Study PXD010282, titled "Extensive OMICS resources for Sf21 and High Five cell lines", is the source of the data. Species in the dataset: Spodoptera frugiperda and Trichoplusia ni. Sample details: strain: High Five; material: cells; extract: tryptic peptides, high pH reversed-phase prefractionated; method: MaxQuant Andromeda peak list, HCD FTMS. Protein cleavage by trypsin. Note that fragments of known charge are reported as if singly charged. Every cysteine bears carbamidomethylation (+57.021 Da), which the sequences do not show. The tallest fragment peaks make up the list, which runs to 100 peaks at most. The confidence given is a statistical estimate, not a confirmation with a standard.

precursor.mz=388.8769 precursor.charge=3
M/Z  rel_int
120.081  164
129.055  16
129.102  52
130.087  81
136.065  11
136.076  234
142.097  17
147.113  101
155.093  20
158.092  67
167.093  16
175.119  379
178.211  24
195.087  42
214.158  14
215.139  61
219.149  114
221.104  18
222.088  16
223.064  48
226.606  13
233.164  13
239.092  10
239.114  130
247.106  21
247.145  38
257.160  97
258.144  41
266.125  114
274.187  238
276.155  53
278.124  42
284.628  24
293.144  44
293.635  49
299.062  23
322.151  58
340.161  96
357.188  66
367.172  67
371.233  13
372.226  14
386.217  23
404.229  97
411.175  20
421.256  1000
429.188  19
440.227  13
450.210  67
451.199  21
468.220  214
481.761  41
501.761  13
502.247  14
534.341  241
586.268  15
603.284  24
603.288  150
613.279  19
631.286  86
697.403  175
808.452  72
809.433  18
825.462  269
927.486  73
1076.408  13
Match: TTHQYLFVR, 99%
Mods: none | Calculated mass: 1163.6087 Da | Mass error: +0.1 ppm | Intensity explained: 77% | Bonds covered: 7 of 8 | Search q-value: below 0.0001
Identified fragments: [(175.119, "y1"), (274.187, "y2"), (421.256, "y3"), (534.341, "y4"), (697.403, "y5"), (825.462, "y6"), (481.761, "y7 2+"), (340.161, "b3"), (468.220, "b4"), (631.286, "b5"), (158.092, "y1-NH3"), (257.160, "y2-NH3"), (404.229, "y3-NH3"), (322.151, "b3-H2O"), (450.210, "b4-H2O"), (613.279, "b5-H2O"), (440.227, "a4"), (603.288, "a5"), (219.149, "internal-FV-CO"), (221.104, "internal-TH-H2O"), (239.114, "internal-TH"), (247.145, "internal-FV"), (266.125, "internal-HQ"), (367.172, "internal-THQ"), (429.188, "internal-HQY"), (120.081, "F immonium"), (136.076, "Y immonium")]